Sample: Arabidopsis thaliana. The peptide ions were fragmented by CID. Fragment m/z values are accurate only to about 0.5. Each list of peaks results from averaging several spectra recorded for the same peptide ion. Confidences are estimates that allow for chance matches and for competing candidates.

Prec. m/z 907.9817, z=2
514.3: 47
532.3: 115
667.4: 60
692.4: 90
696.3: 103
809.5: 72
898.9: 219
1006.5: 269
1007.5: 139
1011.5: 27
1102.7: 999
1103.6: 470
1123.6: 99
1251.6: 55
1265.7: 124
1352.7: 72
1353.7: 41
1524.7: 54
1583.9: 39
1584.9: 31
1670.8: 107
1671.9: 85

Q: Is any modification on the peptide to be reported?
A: Yes. Modification(s): an iTRAQ 4-plex tag on the N-terminus, carbamidomethylation on C12 and an iTRAQ 4-plex tag on K14.

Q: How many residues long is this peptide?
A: Residue count: 14.

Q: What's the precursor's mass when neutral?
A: 1813.949 Da, the result of (m/z minus 1.00728) times 2.

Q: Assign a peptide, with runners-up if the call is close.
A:
1. (+144.10)-SSGSSYPSLLQC(+57.02)LK(+144.10)	0.99

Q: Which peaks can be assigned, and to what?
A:
  532.3 b5-H2O
  692.4 y4
  696.3 b6-NH3
  898.9 prec-H2O++
  1102.7 y8
  1103.6 y8 13C
  1123.6 b10
  1251.6 b11
  1265.7 y9
  1352.7 y10
  1353.7 y10 13C
  1524.7 b13
  1583.9 y13
  1584.9 y13 13C

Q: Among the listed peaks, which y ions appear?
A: y4, y8, y9, y10 and y13.

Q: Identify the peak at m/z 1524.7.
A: The peak at m/z 1524.7 comes from b13, that is, the first 13 residues (SSGSSYPSLLQCL), charge 1+.

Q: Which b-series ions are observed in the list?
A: b10, b11 and b13.